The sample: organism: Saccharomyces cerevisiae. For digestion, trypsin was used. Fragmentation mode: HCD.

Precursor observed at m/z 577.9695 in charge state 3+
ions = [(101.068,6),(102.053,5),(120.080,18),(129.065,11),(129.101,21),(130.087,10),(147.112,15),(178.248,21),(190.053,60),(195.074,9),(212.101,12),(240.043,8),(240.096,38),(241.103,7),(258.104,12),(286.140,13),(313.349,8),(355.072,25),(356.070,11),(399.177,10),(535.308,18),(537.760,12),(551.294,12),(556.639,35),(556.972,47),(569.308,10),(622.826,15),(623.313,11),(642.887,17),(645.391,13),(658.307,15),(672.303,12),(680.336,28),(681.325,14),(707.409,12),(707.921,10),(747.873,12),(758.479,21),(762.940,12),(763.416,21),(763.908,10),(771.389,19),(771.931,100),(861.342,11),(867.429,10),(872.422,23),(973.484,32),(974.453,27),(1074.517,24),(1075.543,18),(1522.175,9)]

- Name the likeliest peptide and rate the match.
  [+42.0106]-M[+15.9949]EEQREILEQLKK
How sure: 0.99
Could also be: none

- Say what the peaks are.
  771.931 y12²⁺, 190.053 b1, 556.972 p-CH4SO³⁺ isotope, 556.639 p-CH4SO³⁺, 763.416 y12-NH3²⁺, 758.479 y6, 129.101 y1-H2O, 642.887 y10²⁺, 147.112 y1, 645.391 y5, 707.409 y11²⁺, 861.342 b6, 130.087 y1-NH3

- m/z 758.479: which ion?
  Identity of m/z 758.479: y6 - the last 6 residues (LEQLKK), charge 1+.

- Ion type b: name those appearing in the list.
  b1 and b6.